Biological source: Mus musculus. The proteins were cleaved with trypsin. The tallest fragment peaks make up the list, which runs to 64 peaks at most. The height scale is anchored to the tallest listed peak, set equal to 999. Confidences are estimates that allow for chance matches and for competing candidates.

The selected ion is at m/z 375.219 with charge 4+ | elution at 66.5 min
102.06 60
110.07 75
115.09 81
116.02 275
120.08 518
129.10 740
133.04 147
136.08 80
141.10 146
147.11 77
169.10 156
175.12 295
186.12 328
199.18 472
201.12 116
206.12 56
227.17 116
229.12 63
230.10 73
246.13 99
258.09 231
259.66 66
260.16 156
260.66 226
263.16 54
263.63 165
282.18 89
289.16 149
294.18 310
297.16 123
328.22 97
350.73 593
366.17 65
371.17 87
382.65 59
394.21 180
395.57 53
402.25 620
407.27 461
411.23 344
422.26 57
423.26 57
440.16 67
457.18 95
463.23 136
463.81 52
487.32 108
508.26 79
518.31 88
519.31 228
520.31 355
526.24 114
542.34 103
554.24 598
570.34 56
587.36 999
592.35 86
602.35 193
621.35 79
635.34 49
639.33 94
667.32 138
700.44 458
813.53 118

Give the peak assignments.
587.36 is y4; 402.25 is y3; 554.24 is b5-H2O; 350.73 is y5^2; 199.18 is internal-II-CO; 407.27 is y6^2; 700.44 is y5; 186.12 is internal-GK; 294.18 is y4^2; 175.12 is y1; 258.09 is internal-PC(+57.02); 394.21 is b4-H2O; 289.16 is y2; 133.04 is Imm-C(cam); 667.32 is b6-H2O; 297.16 is b3-H2O; 813.53 is y6; 227.17 is internal-II; 371.17 is internal-PC(+57.02)I; 592.35 is y9^2; 230.10 is internal-PC(+57.02)-CO; 102.06 is a1; 570.34 is y4-NH3; 463.81 is y7^2

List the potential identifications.
EGKPC(+57.02)IIIK(+57.02)LNR (prob. 90%)

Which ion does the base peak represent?
m/z 587.36 is identified as y4, representing the last 4 residues (KLNR), charge 1+.

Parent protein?
Sodium/potassium-transporting ATPase subunit beta-1 (Atp1b1, P14094), residues 171 to 182.

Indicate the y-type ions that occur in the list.
y1, y2, y3, y4, y5, y6, y7 and y9.

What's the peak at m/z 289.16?
The peak at m/z 289.16 belongs to y2, i.e. the last 2 residues (NR), charge 1+.